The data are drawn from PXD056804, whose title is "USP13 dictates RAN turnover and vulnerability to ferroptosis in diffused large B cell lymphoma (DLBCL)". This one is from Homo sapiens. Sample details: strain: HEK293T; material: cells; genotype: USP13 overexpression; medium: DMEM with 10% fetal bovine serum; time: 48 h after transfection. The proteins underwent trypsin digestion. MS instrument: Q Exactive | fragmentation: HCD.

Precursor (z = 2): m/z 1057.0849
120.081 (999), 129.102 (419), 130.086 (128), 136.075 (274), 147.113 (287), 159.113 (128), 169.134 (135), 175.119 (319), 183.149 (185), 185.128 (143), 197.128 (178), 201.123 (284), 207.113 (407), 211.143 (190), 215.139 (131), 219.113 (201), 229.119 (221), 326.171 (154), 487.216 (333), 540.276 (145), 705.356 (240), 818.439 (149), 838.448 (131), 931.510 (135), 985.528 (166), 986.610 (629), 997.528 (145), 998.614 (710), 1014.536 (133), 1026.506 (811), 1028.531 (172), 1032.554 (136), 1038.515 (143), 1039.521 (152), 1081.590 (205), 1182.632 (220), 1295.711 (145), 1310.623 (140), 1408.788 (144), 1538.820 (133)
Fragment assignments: [(147.113, "y1 +K"), (1081.590, "y9"), (1182.632, "y10 +T"), (1295.711, "y11 +I"), (1408.788, "y12 +L"), (229.119, "b2 +N[+0.9840]L"), (326.171, "b3 +P"), (705.356, "b6 +LHE"), (818.439, "b7 +L"), (931.510, "b8 +I"), (1032.554, "b9 +T"), (129.102, "y1-H2O"), (130.086, "y1-NH3"), (201.123, "a2"), (120.081, "F immonium")]
Interpretation: N[+0.9840]LPLHELITPEFISTFIK, 0.80